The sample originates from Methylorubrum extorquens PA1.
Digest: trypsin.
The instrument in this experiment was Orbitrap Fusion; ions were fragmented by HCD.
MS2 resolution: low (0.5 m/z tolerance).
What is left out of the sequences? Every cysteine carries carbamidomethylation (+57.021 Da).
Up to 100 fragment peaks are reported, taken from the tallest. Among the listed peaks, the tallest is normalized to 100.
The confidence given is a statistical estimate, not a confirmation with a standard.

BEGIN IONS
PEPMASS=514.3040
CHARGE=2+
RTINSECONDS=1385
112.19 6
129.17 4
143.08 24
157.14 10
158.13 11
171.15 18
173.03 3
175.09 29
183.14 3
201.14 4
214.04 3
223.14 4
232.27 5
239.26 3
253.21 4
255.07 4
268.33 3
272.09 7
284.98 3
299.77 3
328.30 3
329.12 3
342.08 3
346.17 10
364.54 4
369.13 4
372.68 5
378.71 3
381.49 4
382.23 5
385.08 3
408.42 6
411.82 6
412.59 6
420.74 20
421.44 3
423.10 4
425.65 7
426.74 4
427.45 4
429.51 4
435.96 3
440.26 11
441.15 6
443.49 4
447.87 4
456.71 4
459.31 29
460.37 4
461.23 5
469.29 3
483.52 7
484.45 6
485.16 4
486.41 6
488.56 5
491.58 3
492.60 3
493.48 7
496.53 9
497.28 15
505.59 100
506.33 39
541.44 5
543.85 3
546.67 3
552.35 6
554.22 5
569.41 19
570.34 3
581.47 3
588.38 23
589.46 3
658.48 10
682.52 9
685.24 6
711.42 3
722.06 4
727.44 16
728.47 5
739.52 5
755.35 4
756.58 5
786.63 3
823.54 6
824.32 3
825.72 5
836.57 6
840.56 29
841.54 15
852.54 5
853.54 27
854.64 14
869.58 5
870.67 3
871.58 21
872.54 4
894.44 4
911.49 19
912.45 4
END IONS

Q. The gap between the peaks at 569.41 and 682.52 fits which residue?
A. They sit 113.11 apart, and that matches leucine or isoleucine (L/I) (residue mass 113.08).

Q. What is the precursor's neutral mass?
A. First m/z − 1.00728, then × 2: 1026.593 Da.

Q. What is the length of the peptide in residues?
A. It contains 9 residues.

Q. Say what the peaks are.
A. 143.08 (a(2)) | 157.14 (y(1)-H2O) | 158.13 (y(1)-NH3) | 171.15 (b(2)) | 175.09 (y(1)) | 346.17 (y(3)) | 440.26 (b(4)) | 459.31 (y(4)) | 460.37 (y(4) iso1) | 505.59 (p-H2O^2) | 552.35 (b(5)-NH3) | 569.41 (b(5)) | 588.38 (y(5)) | 589.46 (y(5) iso1) | 682.52 (b(6)) | 727.44 (y(6)-NH3) | 728.47 (y(6)-NH3 iso1) | 739.52 (b(7)) | 836.57 (b(8)-NH3) | 840.56 (y(7)-NH3) | 841.54 (y(7)-NH3 iso1) | 853.54 (b(8)) | 854.64 (b(8) iso1) | 911.49 (y(8)-NH3) | 912.45 (y(8)-NH3 iso1)

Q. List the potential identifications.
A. {"VALRELGNR": "99%"}